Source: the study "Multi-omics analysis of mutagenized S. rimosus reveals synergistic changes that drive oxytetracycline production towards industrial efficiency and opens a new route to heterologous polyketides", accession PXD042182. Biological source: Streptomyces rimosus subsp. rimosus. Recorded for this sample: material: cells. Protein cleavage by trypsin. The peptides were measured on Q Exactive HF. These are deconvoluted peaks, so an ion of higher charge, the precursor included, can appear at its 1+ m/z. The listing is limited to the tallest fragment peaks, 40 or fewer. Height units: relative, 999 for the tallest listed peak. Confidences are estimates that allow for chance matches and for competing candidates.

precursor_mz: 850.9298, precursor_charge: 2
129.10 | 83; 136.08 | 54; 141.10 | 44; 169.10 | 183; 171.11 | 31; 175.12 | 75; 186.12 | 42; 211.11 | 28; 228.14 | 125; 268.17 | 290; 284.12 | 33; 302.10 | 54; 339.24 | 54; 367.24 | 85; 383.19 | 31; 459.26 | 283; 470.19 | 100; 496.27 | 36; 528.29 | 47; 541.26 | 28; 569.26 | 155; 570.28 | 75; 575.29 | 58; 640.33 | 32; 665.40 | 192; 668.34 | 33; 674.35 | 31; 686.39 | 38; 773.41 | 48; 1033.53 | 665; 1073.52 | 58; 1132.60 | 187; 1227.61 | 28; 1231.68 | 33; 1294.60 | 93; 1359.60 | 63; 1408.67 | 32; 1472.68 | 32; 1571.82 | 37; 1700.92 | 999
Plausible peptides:
1. DGEPAVVPYSVQPSAGK [90%]
Mods: none
Formula: C75H117N19O26
Mass error: +2.0 ppm
Explained intensity: 51%
Protein match: Phthiodiolone/phenolphthiodiolone dimycocerosates ketoreductase (SRIMR7_23060, A0ABY3Z4L7)
Residues: 223-239
Neutral mass: 1699.845 Da
Order not fixed by the main ion series: D1-E3, P4-A5, P8-Y9, V11-Q12, P13-K17
Identified fragments: y1-H2O = 129.10; immonium Y = 136.08; y2-H2O = 186.12; internal-PAV = 268.17; internal-GEP = 284.12; b3 = 302.10; internal-PAVV = 367.24; y5 = 459.26; b5 = 470.19; a6 = 541.26; b6 = 569.26; y6-NH3 = 570.28; internal-PYSVQ = 575.29; y7 = 686.39; y8 = 773.41; y10 = 1033.53; y11 = 1132.60; y12 = 1231.68; b14-H2O = 1408.67